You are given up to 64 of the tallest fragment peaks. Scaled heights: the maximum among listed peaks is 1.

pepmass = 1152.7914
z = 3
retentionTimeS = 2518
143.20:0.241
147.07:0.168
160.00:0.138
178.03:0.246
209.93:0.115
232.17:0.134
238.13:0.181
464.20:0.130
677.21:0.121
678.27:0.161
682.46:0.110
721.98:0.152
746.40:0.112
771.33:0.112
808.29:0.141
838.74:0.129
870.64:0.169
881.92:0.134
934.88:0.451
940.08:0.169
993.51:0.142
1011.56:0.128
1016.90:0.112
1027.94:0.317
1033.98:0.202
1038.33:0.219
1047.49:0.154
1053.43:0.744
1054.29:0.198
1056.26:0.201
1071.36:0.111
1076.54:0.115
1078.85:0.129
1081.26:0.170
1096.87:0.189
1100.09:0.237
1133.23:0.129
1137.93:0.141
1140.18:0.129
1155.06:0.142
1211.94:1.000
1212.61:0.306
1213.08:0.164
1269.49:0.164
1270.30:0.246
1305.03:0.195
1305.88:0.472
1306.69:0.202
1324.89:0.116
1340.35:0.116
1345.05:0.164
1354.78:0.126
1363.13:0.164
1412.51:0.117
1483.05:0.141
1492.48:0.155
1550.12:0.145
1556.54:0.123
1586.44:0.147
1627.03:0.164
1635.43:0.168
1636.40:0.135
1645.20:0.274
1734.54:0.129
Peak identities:
* 808.29 = y21^3
* 870.64 = y13^2
* 934.88 = y15^2
* 1027.94 = y17^2
* 1033.98 = b9
* 1053.43 = y8
* 1054.29 = y8 iso1
* 1140.18 = y19^2
* 1211.94 = y21^2
* 1269.49 = y22^2
* 1305.03 = y23^2
* 1645.20 = b16
Peptide: (+57.02)-LSTDC(+57.02)VDADGSSHADGAEWTRDPC(+57.02)TAC(+57.02)EC(+57.02)R [outside chance]; else LSTD(+57.02)C(+57.02)VDADGSSHADGAEWTRDPC(+57.02)TAC(+57.02)EC(+57.02)R [outside chance]; else LSTDC(+57.02)VD(+57.02)ADGSSHADGAEWTRDPC(+57.02)TAC(+57.02)EC(+57.02)R [outside chance]
Neutral mass: 3455.352 Da

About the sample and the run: Digestion enzyme: trypsin. Frag. method: HCD. Fragments were measured at unit resolution, so match them within 0.5 m/z.